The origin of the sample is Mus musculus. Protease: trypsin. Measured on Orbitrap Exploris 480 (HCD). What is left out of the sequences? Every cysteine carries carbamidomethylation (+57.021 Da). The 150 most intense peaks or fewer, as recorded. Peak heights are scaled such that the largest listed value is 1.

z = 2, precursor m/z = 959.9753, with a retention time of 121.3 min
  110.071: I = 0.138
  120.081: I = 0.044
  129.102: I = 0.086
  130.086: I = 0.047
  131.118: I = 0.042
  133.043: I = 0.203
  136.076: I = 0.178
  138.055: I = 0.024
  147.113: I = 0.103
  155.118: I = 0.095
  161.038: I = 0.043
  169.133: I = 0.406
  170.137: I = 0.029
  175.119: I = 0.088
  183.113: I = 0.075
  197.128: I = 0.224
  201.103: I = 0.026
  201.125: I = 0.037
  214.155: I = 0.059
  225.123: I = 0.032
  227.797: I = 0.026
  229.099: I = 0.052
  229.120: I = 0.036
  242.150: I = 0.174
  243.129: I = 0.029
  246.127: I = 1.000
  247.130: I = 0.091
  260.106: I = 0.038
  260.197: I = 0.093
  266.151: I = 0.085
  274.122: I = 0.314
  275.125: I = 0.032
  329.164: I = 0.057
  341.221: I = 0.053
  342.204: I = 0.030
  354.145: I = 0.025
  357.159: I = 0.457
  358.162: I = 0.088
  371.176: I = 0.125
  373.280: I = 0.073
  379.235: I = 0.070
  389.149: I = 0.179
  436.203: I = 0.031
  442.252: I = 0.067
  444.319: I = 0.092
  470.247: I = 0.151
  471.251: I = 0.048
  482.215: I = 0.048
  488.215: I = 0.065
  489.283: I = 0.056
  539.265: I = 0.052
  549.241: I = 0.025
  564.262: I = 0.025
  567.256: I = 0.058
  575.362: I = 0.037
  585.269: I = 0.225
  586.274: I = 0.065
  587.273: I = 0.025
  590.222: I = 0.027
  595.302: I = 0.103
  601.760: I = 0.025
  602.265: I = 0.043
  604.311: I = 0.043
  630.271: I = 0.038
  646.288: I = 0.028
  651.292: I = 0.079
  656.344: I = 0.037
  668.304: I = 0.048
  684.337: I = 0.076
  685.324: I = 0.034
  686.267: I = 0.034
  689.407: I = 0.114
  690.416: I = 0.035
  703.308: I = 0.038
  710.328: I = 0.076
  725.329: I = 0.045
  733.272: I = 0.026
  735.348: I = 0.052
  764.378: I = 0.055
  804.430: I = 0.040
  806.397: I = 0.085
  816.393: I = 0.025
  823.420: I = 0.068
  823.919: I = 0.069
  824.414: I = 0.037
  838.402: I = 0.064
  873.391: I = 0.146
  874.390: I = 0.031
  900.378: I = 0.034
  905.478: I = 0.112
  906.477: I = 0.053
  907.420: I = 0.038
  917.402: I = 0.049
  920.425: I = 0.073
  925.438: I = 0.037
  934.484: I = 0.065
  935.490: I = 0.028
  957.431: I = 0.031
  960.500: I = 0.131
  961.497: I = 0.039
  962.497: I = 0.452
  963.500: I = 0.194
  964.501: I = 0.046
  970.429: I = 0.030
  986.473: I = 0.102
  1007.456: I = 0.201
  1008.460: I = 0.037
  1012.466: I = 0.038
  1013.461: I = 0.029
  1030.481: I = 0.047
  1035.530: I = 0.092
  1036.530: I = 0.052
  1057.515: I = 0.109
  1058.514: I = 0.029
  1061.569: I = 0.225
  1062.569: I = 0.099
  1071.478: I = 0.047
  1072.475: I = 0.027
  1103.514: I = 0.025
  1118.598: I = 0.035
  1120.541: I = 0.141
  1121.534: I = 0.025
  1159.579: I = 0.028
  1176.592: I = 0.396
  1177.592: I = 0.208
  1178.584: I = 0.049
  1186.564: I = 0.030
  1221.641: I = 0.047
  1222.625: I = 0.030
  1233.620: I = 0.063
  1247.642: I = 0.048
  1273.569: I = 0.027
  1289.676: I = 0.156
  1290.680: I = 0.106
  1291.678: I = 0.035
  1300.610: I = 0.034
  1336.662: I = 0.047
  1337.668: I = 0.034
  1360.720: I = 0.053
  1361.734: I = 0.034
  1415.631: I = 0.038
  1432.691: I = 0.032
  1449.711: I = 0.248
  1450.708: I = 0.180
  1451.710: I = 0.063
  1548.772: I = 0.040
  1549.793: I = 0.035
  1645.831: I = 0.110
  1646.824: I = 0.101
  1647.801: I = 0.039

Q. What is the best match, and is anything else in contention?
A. CLPVCIDVGTDNMALLK
Estimated confidence: very strong

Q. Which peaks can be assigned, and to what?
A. 147.113 [y1], 260.197 [y2], 373.280 [y3], 444.319 [y4], 575.362 [y5], 689.407 [y6], 804.430 [y7], 905.478 [y8], 962.497 [y9], 1061.569 [y10], 1176.592 [y11], 1289.676 [y12], 1449.711 [y13], 1548.772 [y14], 1645.831 [y15], 823.420 [y15²⁺], 274.122 [b2], 371.176 [b3], 470.247 [b4], 630.271 [b5], 129.102 [y1-H2O], 130.086 [y1-NH3], 1159.579 [y11-NH3], 1432.691 [y13-NH3], 133.043 [a1], 246.127 [a2], 442.252 [a4], 169.133 [internal PV-CO], 197.128 [internal PV], 201.125 [internal ID-CO], 229.120 [internal ID], 260.106 [internal VC], 357.159 [internal PVC], 389.149 [internal CID], 488.215 [internal VCID], 585.269 [internal PVCID], 684.337 [internal PVCIDV], 170.137 [internal PV-CO 13C], 247.130 [a2 13C], 275.125 [b2 13C], 358.162 [internal PVC 13C], 471.251 [b4 13C], 586.274 [internal PVCID 13C], 587.273 [internal PVCID 13C2], 690.416 [y6 13C], 823.919 [y15²⁺ 13C], 824.414 [y15²⁺ 13C2], 906.477 [y8 13C], 963.500 [y9 13C], 964.501 [y9 13C2], 1062.569 [y10 13C], 1177.592 [y11 13C], 1290.680 [y12 13C], 1291.678 [y12 13C2], 1450.708 [y13 13C], 1451.710 [y13 13C2], 1646.824 [y15 13C]
Probably co-isolated: LQVELDSVTGLLSQSDSK/2 at m/z 960.01, with 242.150 [b2], 341.221 [b3], 436.203 [y4], 564.262 [y5], 651.292 [y6], 764.378 [y7], 934.484 [y9], 1035.530 [y10], 1221.641 [y12], 1336.662 [y13]